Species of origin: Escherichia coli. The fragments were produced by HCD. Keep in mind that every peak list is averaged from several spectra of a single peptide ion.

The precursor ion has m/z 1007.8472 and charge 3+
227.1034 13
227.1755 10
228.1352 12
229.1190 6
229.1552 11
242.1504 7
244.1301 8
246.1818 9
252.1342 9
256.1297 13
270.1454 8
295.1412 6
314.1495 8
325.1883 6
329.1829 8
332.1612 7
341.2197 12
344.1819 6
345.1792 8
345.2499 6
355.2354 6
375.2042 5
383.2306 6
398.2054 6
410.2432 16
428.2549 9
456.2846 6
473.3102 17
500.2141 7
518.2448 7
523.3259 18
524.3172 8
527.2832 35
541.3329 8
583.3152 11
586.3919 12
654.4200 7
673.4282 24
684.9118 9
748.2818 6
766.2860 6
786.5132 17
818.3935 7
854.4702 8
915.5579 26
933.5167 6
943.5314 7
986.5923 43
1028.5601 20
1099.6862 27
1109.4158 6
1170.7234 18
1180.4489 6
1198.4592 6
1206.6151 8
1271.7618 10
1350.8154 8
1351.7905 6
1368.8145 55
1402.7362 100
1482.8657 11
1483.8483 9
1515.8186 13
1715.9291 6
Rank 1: TTAAAC(+57.02)LM(+15.99)TEAPSFANPTALAELSIQVVK, almost certain, 99%
Modifications: carbamidomethylation on C6 and oxidation on M8; Formula: C131H217N33O44S2; Calculated mass: 3020.5199 Da; Intensity explained: 56%; Source protein: Aspartate--tRNA ligase (aspS, P21889); Protein positions: 557-585; Order not fixed by the main ion series: T1-A4, A5-A15, V28-K29
Fragment ions:
- y2 +VK, 246.18
- y3 +V, 345.25
- y4 +Q, 473.31
- y5 +I, 586.39
- y6 +S, 673.43
- y7 +L, 786.51
- y8 +E, 915.56
- y9 +A, 986.59
- y10 +L, 1099.69
- y11 +A, 1170.72
- y12 +T, 1271.76
- y13 +P, 1368.81
- y13^2, 684.91
- y14 +N, 1482.87
- b4, 345.18
- y2-NH3, 229.16
- y4-NH3, 456.28
- y10-H2O^2, 541.33
- y13-H2O, 1350.82
- y13-NH3, 1351.79
- b3-H2O, 256.13
- b5-H2O, 398.21
- internal QV, 228.14
- internal IQ, 242.15
- internal TAA, 244.13
- internal PTA-H2O, 252.13
- internal PTA, 270.15
- internal PSF-H2O, 314.15
- internal SIQ, 329.18
- internal PSF, 332.16
- internal IQV, 341.22
- internal PTAL, 383.23
- internal SIQV, 428.25
- internal PTALAE, 583.32
- y14 isotope, 1483.85